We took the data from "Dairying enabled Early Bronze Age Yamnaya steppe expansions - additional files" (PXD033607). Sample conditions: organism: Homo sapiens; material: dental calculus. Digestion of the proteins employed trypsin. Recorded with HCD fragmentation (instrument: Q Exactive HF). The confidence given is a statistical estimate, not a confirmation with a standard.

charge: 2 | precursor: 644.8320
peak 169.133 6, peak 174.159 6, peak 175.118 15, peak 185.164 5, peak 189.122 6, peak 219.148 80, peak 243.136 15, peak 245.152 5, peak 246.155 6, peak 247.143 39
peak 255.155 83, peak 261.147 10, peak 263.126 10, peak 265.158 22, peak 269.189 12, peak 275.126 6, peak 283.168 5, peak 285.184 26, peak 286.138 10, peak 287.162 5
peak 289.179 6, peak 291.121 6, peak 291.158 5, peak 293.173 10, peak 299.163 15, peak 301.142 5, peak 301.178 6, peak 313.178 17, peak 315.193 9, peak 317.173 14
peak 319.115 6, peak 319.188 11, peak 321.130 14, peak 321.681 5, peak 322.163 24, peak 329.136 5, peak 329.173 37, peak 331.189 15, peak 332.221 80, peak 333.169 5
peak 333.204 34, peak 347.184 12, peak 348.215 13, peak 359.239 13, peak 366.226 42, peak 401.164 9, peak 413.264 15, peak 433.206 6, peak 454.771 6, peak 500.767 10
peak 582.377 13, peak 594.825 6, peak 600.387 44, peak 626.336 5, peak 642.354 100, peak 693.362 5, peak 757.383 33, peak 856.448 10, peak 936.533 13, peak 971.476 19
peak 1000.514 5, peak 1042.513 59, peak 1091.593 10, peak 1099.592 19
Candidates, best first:
1) FVAN[Deamidated]VDPADLAR [confident]
Calculated monoisotopic mass: 1287.6459 Da; Matched intensity: 35%; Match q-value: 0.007; Stretches of unproven order: F1-V2, P7-D9
Fragment ions: 175.12 y1, 219.15 a2, 246.16 y2, 247.14 b2, 286.14 internal-VAN[Deamidated], 321.68 y6²⁺, 359.24 y3, 401.16 internal-AN[Deamidated]VD, 433.21 b4, 642.35 y6, 757.38 y7, 856.45 y8, 971.48 y9, 1042.51 y10